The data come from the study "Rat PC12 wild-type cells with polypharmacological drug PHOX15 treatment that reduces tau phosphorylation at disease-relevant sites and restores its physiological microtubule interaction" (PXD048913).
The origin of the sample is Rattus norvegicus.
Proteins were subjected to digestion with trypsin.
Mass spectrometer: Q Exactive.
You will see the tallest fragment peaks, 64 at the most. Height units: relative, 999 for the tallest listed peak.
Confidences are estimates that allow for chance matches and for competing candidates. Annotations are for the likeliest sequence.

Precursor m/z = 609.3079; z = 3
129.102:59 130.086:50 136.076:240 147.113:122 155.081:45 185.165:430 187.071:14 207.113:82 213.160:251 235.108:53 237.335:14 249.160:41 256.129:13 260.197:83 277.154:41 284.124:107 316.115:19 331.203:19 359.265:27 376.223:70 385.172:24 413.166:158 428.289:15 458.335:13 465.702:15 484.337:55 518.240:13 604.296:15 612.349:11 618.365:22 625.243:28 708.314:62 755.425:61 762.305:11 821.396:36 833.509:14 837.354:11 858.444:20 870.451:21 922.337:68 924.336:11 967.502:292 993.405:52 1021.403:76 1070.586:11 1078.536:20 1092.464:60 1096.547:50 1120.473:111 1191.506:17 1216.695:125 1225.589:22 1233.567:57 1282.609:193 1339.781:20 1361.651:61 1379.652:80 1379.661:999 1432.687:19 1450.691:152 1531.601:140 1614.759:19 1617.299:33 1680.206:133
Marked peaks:
* 147.113 = y1
* 260.197 = y2
* 359.265 = y3
* 458.335 = y4
* 618.365 = y5
* 755.425 = y6
* 870.451 = y7
* 967.502 = y8
* 1096.547 = y9
* 1225.589 = y10
* 1282.609 = y11
* 1379.661 = y12
* 1450.691 = y13
* 213.160 = b2
* 376.223 = b3
* 129.102 = y1-H2O
* 130.086 = y1-NH3
* 1078.536 = y9-H2O
* 604.296 = y10-H2O++
* 1361.651 = y12-H2O
* 1432.687 = y13-H2O
* 185.165 = a2
* 155.081 = int(PG)
* 187.071 = int(GE)
* 207.113 = int(YA-CO)
* 235.108 = int(YA)
* 249.160 = int(LY-CO)
* 277.154 = int(LY)
* 284.124 = int(PGE)
* 316.115 = int(GEE)
* 413.166 = int(PGEE)
* 625.243 = int(PGEEPD)
* 708.314 = int(PDHC[+57.0215]VV)
* 136.076 = Imm-Y
Likeliest peptide: VLYAPGEEPDHC[+57.0215]VVIK
P(correct): 0.99
Modifications: carbamidomethylation on C12
Precursor error: -3.4 ppm
Bond coverage: 14 of 15
From protein: Inositol-3-phosphate synthase 1 (Isyna1, Q6AYK3)
Position in protein: 369-384
Measured neutral mass: 1824.902 Da
Order not fixed by the main ion series: V1-L2